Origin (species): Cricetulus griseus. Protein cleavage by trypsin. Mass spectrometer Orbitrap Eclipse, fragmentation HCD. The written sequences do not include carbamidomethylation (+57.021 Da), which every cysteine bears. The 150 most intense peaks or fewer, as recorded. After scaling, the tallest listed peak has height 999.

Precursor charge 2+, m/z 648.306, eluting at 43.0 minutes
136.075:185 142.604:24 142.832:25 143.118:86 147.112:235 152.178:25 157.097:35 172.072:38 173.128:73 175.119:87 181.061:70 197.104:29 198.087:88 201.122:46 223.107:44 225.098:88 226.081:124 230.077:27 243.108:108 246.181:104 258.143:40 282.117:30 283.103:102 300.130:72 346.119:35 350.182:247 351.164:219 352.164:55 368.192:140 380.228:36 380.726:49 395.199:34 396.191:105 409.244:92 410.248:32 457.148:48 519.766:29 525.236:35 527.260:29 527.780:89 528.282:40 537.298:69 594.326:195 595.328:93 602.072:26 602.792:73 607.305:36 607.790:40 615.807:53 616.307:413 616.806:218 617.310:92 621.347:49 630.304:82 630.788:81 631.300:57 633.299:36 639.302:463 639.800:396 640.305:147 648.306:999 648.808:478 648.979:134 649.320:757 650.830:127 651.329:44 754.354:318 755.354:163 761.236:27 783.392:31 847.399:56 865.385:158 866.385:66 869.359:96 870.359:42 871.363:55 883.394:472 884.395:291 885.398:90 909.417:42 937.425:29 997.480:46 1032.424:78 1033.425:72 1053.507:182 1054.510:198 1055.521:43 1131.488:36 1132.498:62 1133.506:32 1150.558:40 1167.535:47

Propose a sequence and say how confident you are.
{"QNGIECGGAYVK": "99%"}

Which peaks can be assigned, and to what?
136.075: imm. Y, 147.112: y1, 172.072: int NG, 225.098: b2-H2O, 226.081: b2-NH3, 243.108: b2, 246.181: y2, 282.117: b3-H2O, 283.103: b3-NH3, 300.130: b3, 346.119: int CGGA, 395.199: b4-H2O, 396.191: b4-NH3, 409.244: y3, 410.248: y3+i, 527.260: y10²⁺, 537.298: y5, 594.326: y6, 595.328: y6+i, 639.302: parent-H2O²⁺, 639.800: parent-H2O²⁺+i, 640.305: parent-H2O²⁺+2i, 648.306: parent²⁺, 648.808: parent²⁺+i, 754.354: y7, 755.354: y7+i, 865.385: y8-H2O, 866.385: y8-H2O+i, 869.359: b9-H2O, 870.359: b9-H2O+i, 883.394: y8, 884.395: y8+i, 885.398: y8+2i, 1032.424: b10-H2O, 1033.425: b10-H2O+i, 1053.507: y10, 1054.510: y10+i, 1055.521: y10+2i, 1131.488: b11-H2O, 1167.535: y11

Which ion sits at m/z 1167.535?
The ion observed at m/z 1167.535 is y11. It represents the last 11 residues (NGIECGGAYVK), charge 1+.